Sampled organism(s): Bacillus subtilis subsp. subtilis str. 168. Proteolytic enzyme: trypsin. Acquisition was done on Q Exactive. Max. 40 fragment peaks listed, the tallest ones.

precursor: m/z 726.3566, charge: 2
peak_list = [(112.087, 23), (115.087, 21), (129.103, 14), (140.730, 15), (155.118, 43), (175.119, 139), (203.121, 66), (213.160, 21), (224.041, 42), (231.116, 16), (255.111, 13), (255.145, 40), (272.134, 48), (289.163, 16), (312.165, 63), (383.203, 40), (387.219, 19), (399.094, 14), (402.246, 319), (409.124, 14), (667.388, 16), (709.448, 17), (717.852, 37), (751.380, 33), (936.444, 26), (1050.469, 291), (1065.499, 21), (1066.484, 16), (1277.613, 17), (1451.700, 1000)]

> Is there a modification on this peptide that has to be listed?
None.

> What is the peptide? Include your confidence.
VMRENASFDINR
Confidence in the match: 0.99
Alternatives: none in contention

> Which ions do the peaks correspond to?
prec 1451.70, y3 402.25, b9 1050.47, y1 175.12, a2 203.12, y2-NH3 272.13, prec-NH3++ 717.85, y6 751.38, y8 936.44, immonium R-NH3 112.09, y9 1065.50, b3 387.22, b11 1277.61, y2 289.16, b2 231.12